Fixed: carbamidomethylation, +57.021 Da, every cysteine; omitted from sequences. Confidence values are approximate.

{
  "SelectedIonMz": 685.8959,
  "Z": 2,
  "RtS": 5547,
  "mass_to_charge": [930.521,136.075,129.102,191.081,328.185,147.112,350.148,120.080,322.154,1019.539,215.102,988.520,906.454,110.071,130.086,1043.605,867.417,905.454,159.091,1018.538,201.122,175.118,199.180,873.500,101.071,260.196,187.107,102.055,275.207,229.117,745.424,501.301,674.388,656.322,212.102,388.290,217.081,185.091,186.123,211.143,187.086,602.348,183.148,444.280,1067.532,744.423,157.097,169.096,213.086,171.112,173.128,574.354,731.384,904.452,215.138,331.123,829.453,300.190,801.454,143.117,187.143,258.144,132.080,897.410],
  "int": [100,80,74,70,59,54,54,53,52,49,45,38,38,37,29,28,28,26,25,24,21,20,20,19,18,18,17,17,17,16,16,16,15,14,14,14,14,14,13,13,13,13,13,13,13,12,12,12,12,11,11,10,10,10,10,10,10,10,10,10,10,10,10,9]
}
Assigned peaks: 147.112 -> y1 +K | 275.207 -> y2 +K | 388.290 -> y3 +I | 574.354 -> y5 +AD | 873.500 -> y8 +GEL | 930.521 -> y9 +G | 1043.605 -> y10 +L | 215.102 -> b2 +VD | 328.185 -> b3 +L | 129.102 -> y1-H2O | 130.086 -> y1-NH3 | 187.107 -> a2 | 300.190 -> a3 | 102.055 -> imm. E
Best match: VDLLGGELADIKK
Certainty: 99%
Elemental formula: C61H107N15O20
Mass error: -3.2 ppm
Bond coverage: 8 of 12
Protein: Envoplakin a (evpla, A0A671YGU6)
Protein positions: 460-472
Protein's organism: Sparus aurata
Precursor neutral mass: 1369.777 Da
Stretches of unproven order: V1-D2, G6-L8, A9-D10

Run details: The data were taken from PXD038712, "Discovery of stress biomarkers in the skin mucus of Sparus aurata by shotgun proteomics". Sample from Sparus aurata. Conditions of this sample: material: skin mucus; treatment: hypoxia. Proteins were subjected to digestion with trypsin. Mass spectrometer used: Q Exactive.